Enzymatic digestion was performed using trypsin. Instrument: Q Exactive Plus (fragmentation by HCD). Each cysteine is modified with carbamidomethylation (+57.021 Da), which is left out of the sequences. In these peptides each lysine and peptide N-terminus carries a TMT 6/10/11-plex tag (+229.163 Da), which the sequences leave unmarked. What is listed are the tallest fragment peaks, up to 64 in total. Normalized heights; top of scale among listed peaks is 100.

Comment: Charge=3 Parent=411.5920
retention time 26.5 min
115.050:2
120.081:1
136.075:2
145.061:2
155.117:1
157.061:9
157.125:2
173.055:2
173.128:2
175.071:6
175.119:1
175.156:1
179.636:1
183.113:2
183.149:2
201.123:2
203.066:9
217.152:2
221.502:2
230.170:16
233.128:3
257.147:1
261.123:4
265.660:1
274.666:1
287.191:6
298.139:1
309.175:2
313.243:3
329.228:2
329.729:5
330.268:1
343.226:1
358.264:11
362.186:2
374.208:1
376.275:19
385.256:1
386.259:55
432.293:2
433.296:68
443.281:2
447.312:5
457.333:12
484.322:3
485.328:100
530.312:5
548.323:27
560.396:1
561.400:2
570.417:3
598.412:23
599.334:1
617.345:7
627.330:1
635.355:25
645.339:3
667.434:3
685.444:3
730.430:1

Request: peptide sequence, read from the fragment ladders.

The neutral mass calculated from the precursor m/z 411.5920 and charge 3+ is 1231.754 Da.

y series read C-terminus first; origin at water plus a proton (19.018):
y1 376.275: +357.257 = K(+229.16)
y2 433.296: +57.021 = G
y3 548.323: +115.027 = D
y4 635.355: +87.032 = S
What is left from the last y ion to MH+: 597.41 = an open gap

From the N-terminus, the b series, with one proton (1.007) as its origin:
b1 287.191: +286.184 = G with the terminal +229.16
b2 386.259: +99.068 = V
b3 485.328: +99.069 = V
b4 598.412: +113.084 = L/I
b5 685.444: +87.032 = S
Beyond the last b ion, up to the whole peptide (MH+, less water): 529.31 = an open gap

GVVLSDGK, calculated mass 1231.754 Da, is the peptide that was matched. Caveat: nothing in these steps tells L from I.

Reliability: 0.99
Ions assigned:
  376.275 y1
  433.296 y2
  217.152 y2(2+)
  548.323 y3
  274.666 y3(2+)
  635.355 y4
  287.191 b1
  386.259 b2
  485.328 b3
  598.412 b4
  685.444 b5
  530.312 y3-18
  265.660 y3-18(2+)
  617.345 y4-18
  309.175 y4-18(2+)
  730.430 y5-18
  667.434 b5-18
  358.264 a2
  457.333 a3
  570.417 a4
  145.061 int. DG-28
  173.055 int. DG
  173.128 int. LS-28
  175.071 int. SD-28
  183.113 int. LS-18
  201.123 int. LS
  203.066 int. SD
  230.170 whole tag